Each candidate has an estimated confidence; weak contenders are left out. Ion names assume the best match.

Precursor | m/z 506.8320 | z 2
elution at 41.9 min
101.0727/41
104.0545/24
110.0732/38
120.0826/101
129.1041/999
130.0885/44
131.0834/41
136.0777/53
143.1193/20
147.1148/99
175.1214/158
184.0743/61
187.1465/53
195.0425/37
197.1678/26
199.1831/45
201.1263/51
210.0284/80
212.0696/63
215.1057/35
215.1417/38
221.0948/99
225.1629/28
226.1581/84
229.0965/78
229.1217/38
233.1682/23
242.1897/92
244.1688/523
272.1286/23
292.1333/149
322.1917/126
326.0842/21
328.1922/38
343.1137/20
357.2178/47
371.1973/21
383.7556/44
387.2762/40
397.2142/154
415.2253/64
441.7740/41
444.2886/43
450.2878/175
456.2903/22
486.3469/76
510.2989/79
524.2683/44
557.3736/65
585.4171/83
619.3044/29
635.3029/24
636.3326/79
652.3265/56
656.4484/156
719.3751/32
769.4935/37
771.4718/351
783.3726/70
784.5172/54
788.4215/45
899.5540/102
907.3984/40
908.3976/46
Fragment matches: 147.11 y1+; 244.17 y2+; 444.29 y4+; 557.37 y5+; 656.45 y6+; 771.47 y7+; 450.29 y8++; 242.19 b2+; 357.22 b3+; 456.29 b4+; 769.49 b7+; 129.10 y1-H2O+; 130.09 y1-NH3+; 226.16 y2-H2O+; 441.77 y8-NH3++; 225.16 b2-NH3+; 328.19 internal DVL; 415.23 internal DVLS
Candidate peptides:
* LKDVLSIPK 99%
Mods: none; Molecular formula: C47H85N11O13; Error: +16.4 ppm; Explained intensity: 52%; Backbone bonds with an ion: 7 of 8; Protein's organism: Carnobacterium maltaromaticum; Precursor neutral mass: 1011.649 Da; Order not fixed by the main ion series: S6-I7
Likely co-fragmented peptide: IDQAVVIVR (2+), giving 175.12 y1+; 229.12 b2+; 387.28 y3+; 486.35 y4+; 585.42 y5+; 784.52 y7+

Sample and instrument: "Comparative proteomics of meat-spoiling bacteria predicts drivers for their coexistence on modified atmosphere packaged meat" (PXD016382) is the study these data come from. Recorded for this sample: material: bacterial cells; medium: meat simulation medium; time: exponential growth phase. Protease used: trypsin. Run on Q Exactive HF-X, fragmented with HCD.